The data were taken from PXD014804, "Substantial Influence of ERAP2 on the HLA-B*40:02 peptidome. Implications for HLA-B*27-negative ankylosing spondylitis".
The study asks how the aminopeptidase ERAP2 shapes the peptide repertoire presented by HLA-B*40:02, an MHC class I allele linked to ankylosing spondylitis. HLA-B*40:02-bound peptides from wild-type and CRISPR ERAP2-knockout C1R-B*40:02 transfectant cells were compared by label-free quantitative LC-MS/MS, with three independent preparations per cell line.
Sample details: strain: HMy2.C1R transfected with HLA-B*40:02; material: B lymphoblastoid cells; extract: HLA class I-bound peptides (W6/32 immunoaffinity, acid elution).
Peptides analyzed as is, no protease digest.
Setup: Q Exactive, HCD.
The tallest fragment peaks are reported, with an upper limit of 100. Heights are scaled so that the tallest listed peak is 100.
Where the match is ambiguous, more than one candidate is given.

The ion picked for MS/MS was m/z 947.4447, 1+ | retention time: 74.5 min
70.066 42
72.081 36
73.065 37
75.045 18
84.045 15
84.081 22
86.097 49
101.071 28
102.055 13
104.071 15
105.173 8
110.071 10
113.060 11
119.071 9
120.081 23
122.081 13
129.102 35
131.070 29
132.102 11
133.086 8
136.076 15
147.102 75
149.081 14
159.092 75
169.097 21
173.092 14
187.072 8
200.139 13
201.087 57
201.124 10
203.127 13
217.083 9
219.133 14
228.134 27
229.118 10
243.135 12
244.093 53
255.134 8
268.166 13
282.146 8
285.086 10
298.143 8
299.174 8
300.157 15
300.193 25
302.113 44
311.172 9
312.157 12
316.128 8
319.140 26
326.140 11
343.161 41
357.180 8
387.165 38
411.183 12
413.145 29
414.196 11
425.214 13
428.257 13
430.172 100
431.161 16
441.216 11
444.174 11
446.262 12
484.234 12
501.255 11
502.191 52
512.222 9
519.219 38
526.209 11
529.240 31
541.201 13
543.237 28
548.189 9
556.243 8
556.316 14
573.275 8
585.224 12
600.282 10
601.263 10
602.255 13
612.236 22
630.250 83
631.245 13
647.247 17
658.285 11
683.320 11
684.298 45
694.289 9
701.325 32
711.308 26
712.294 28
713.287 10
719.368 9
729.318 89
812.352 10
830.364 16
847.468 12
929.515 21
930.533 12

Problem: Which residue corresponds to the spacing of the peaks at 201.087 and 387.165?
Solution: The residue matching the gap of 186.078 is tryptophan (W), residue mass 186.079.

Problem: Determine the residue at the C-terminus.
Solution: Valine, V.

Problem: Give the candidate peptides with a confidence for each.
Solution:
1. AEWDQVTV | 0.99

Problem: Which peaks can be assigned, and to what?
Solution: 219.133 y2; 446.262 y4; 201.087 b2; 387.165 b3; 502.191 b4; 630.250 b5; 729.318 b6; 830.364 b7; 201.124 y2-H2O; 300.193 y3-H2O; 612.236 b5-H2O; 711.308 b6-H2O; 712.294 b6-NH3; 812.352 b7-H2O; 173.092 a2; 602.255 a5; 701.325 a6; 343.161 internal-DQV; 430.172 internal-WDQ; 529.240 internal-WDQV; 72.081 immonium V; 84.045 immonium E-H2O; 101.071 immonium Q; 102.055 immonium E; 159.092 immonium W

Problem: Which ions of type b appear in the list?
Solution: b2, b3, b4, b5, b6 and b7.

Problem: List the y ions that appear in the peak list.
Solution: y2 and y4.